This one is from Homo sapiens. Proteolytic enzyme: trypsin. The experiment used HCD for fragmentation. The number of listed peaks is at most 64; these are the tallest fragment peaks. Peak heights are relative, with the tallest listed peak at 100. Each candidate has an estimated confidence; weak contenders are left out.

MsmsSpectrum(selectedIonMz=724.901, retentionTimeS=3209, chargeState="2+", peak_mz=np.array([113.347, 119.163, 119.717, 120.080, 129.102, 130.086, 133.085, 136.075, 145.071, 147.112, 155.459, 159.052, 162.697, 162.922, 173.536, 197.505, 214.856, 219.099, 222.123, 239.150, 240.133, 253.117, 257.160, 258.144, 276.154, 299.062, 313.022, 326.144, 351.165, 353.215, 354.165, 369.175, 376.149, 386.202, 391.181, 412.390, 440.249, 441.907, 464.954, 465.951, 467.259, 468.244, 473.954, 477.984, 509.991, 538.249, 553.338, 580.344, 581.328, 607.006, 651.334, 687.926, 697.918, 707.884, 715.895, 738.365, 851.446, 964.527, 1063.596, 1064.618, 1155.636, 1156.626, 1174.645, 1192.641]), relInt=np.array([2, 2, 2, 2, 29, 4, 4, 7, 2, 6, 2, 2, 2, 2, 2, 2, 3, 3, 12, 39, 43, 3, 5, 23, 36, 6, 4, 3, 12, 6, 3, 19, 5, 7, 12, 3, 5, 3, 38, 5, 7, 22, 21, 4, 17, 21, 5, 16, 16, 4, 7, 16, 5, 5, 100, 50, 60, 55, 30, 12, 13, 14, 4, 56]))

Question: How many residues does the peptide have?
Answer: Length: 12 residues.

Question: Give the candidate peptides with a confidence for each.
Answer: QKEVLLSLFDEK, high, 99%

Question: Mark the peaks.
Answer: [(715.895, "precursor-H2O++"), (851.446, "y7"), (1192.641, "y10"), (964.527, "y8"), (738.365, "y6"), (240.133, "b2-NH3"), (239.150, "b2-H2O"), (276.154, "y2"), (1063.596, "y9"), (129.102, "y1-H2O"), (258.144, "y2-H2O"), (468.244, "b4-NH3"), (538.249, "y4"), (369.175, "b3-NH3"), (581.328, "b5-NH3"), (580.344, "b5-H2O"), (1156.626, "b10-NH3"), (1155.636, "b10-H2O"), (391.181, "y3"), (386.202, "b3"), (467.259, "b4-H2O"), (651.334, "y5"), (147.112, "y1"), (257.160, "b2"), (130.086, "y1-NH3"), (120.080, "immonium F")]

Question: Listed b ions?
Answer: b2 and b3.

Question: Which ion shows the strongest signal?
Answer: It is precursor-H2O++ at m/z 715.895: the whole peptide after loss of water.

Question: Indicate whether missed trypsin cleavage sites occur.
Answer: After K2; 1 in total.